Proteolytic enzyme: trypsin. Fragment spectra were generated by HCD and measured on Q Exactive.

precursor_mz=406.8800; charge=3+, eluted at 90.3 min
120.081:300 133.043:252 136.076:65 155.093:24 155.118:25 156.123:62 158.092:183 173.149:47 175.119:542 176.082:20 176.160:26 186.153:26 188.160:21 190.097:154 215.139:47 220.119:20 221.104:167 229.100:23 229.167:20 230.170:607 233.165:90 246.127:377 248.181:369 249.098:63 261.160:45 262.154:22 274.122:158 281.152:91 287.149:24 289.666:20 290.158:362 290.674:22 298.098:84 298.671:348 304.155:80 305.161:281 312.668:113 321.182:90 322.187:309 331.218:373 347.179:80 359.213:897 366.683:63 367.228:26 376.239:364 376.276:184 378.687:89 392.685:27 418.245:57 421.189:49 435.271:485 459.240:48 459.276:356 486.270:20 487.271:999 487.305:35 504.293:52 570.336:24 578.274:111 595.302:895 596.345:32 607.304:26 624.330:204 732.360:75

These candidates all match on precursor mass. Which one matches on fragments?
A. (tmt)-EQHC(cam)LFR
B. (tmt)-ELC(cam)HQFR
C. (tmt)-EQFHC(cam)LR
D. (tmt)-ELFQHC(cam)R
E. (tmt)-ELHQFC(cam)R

A, (tmt)-EQHC(cam)LFR.

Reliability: very strong
Interpreted peaks:
- imm F, 120.081
- imm C(cam), 133.043
- y1-17, 158.092
- y1, 175.119
- intact tag, 230.170
- int. LF-28, 233.165
- int. C(cam)L-28, 246.127
- int. LF, 261.160
- int. C(cam)L, 274.122
- int. HC(cam), 298.098
- b3-17^2, 304.155
- y2-17, 305.161
- b3^2, 312.668
- y2, 322.187
- a1, 331.218
- b1, 359.213
- y5^2, 366.683
- b4^2, 392.685
- y3-17, 418.245
- int. C(cam)LF, 421.189
- y3, 435.271
- a2, 459.276
- b2, 487.271
- y4-17, 578.274
- y4, 595.302
- b3-17, 607.304
- b3, 624.330
- y5, 732.360